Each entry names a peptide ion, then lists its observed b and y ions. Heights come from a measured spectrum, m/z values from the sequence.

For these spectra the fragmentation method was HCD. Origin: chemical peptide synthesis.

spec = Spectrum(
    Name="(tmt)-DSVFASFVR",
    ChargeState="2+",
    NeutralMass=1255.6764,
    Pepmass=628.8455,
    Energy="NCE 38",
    peaks={175.1190: (999, "y1"), 274.1874: (80, "y2"), 345.1971: (440, "b1"), 421.2558: (40, "y3"), 432.2292: (270, "b2"), 508.2878: (60, "y4"), 531.2976: (380, "b3"), 579.3250: (90, "y5"), 678.3660: (340, "b4"), 726.3933: (150, "y6"), 749.4031: (300, "b5"), 825.4617: (70, "y7"), 836.4351: (430, "b6"), 912.4938: (370, "y8"), 983.5035: (130, "b7"), 1082.5720: (60, "b8")}
)

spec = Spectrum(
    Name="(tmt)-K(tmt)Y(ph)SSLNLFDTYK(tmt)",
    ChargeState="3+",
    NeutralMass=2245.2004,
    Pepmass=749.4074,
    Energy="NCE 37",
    peaks={294.2177: (20, "b1++"), 376.2757: (370, "y1"), 415.7325: (30, "b2++"), 459.2485: (40, "b3++"), 502.7646: (140, "b4++"), 539.3391: (250, "y2"), 559.3066: (120, "b5++"), 616.3281: (999, "b6++"), 640.3867: (450, "y3"), 672.8701: (380, "b7++"), 746.4043: (80, "b8++"), 755.4137: (450, "y4"), 803.9177: (190, "b9++"), 902.4821: (340, "y5"), 1015.5662: (80, "y6"), 1129.6091: (60, "y7"), 1231.6488: (60, "b6"), 1242.6931: (20, "y8")}
)

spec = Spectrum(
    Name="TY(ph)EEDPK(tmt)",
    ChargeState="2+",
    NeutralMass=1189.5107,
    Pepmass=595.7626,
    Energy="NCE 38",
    peaks={345.0846: (420, "b2"), 376.2757: (160, "y1"), 473.3285: (999, "y2"), 474.1272: (110, "b3"), 588.3555: (60, "y3"), 603.1698: (10, "b4"), 717.3980: (40, "y4"), 846.4406: (30, "y5")}
)

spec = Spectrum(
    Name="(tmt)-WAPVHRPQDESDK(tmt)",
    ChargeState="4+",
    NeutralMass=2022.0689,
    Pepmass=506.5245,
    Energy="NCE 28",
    peaks={246.1550: (20, "y2++"), 376.2757: (400, "y1"), 401.2312: (30, "b8+++"), 410.7370: (10, "b5++"), 416.2495: (180, "b1"), 439.5735: (200, "b9+++"), 447.5634: (70, "y9+++"), 482.5878: (70, "b10+++"), 487.2866: (999, "b2"), 488.7876: (80, "b6++"), 491.3027: (280, "y2"), 511.5984: (20, "b11+++"), 512.9371: (10, "y11+++"), 524.2614: (20, "y7++"), 537.3140: (20, "b7++"), 549.9407: (20, "b12+++"), 578.3347: (280, "y3"), 584.3394: (30, "b3"), 602.3120: (120, "y8++"), 658.8567: (240, "b9++"), 670.8414: (519, "y9++"), 683.4078: (150, "b4"), 707.3773: (80, "y4"), 720.3757: (110, "y10++"), 723.3780: (90, "b10++"), 768.9020: (60, "y11++"), 804.4206: (20, "y12++"), 820.4667: (20, "b5"), 822.4042: (30, "y5"), 824.4075: (10, "b12++"), 1047.5156: (60, "y7")}
)

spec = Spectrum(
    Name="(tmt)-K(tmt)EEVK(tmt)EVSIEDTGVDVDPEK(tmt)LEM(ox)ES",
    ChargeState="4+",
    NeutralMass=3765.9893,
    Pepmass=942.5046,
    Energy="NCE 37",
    peaks={106.0499: (40, "y1"), 235.0925: (50, "y2"), 294.2177: (30, "b1++"), 358.7390: (70, "b2++"), 382.1279: (200, "y3"), 423.2603: (70, "b3++"), 434.6180: (20, "b5+++"), 472.7945: (30, "b4++"), 477.6323: (110, "b6+++"), 510.6551: (110, "b7+++"), 511.1704: (20, "y4"), 539.6657: (240, "b8+++"), 577.3604: (160, "b9+++"), 587.4281: (100, "b1"), 604.3075: (320, "y8++"), 620.3746: (350, "b10+++"), 651.4235: (120, "b5++"), 658.7169: (999, "b11+++"), 692.3995: (300, "b12+++"), 711.4066: (789, "b13+++"), 715.9448: (390, "b6++"), 744.4294: (150, "b14+++"), 765.4789: (320, "b7++"), 782.7718: (939, "b15+++"), 808.9949: (420, "b8++"), 815.7946: (30, "b16+++"), 845.5133: (70, "b3"), 854.1369: (130, "b17+++"), 865.5370: (240, "b9++"), 930.0583: (290, "b10++"), 944.5817: (50, "b4"), 981.5124: (110, "y6"), 987.5718: (839, "b11++"), 1038.0956: (190, "b12++"), 1048.5880: (90, "b20+++"), 1066.6063: (639, "b13++"), 1086.2826: (30, "b21+++"), 1110.5551: (40, "y7"), 1116.1405: (130, "b14++"), 1129.2969: (30, "b22+++"), 1173.6541: (639, "b15++"), 1207.6078: (390, "y8"), 1223.1882: (40, "b16++"), 1280.7017: (260, "b17++"), 1322.6348: (110, "y9"), 1536.7301: (20, "y11")}
)

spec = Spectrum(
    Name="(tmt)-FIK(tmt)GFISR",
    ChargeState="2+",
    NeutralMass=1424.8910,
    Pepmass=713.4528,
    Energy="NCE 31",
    peaks={175.1190: (999, "y1"), 262.1510: (220, "y2"), 375.2350: (90, "y3"), 377.2386: (539, "b1"), 452.8047: (50, "b4++"), 468.7950: (60, "y6++"), 490.3227: (270, "b2"), 522.3035: (60, "y4"), 526.3389: (250, "b5++"), 579.3250: (340, "y5"), 582.8809: (330, "b6++"), 626.3969: (330, "b7++"), 847.5806: (290, "b3"), 904.6021: (90, "b4"), 936.5828: (310, "y6"), 1049.6669: (440, "y7"), 1051.6704: (230, "b5"), 1164.7545: (170, "b6"), 1251.7865: (729, "b7")}
)

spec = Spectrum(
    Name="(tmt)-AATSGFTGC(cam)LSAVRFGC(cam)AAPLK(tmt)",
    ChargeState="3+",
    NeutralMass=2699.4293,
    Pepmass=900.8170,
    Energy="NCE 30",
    peaks={293.7099: (50, "y3++"), 301.2073: (609, "b1"), 372.2444: (509, "b2"), 376.2757: (769, "y1"), 473.2921: (320, "b3"), 489.3598: (70, "y2"), 560.3242: (180, "b4"), 586.4125: (999, "y3"), 617.3456: (190, "b5"), 624.8578: (80, "y9++"), 657.4497: (260, "y4"), 709.9106: (50, "y11++"), 728.4868: (130, "y5"), 753.4266: (100, "y12++"), 764.4140: (230, "b6"), 804.9219: (210, "b14++"), 865.4617: (450, "b7"), 878.4561: (90, "b15++"), 888.5175: (80, "y6"), 889.9840: (70, "y14++"), 918.4947: (170, "y15++"), 922.4832: (100, "b8"), 945.5389: (200, "y7"), 969.0186: (210, "y16++"), 986.9822: (50, "b17++"), 1022.5007: (170, "b18++"), 1042.5527: (100, "y17++"), 1058.0193: (450, "b19++"), 1071.0635: (290, "y18++"), 1082.5138: (150, "b9"), 1092.6073: (280, "y8"), 1114.5795: (420, "y19++"), 1163.0876: (250, "b21++"), 1165.1034: (410, "y20++"), 1195.5979: (100, "b10"), 1200.6219: (529, "y21++"), 1248.7084: (60, "y9"), 1282.6299: (80, "b11"), 1353.6670: (70, "b12"), 1452.7355: (70, "b13")}
)

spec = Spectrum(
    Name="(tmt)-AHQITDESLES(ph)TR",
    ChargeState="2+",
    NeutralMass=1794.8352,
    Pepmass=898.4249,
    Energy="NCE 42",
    peaks={175.1190: (500, "y1"), 276.1666: (340, "y2"), 301.2073: (999, "b1"), 438.2662: (779, "b2"), 448.2454: (160, "b6++"), 512.7667: (80, "b7++"), 556.2827: (70, "b8++"), 566.3248: (959, "b3"), 679.4089: (280, "b4"), 780.4565: (90, "b5"), 895.4835: (320, "b6"), 1024.5261: (120, "b7")}
)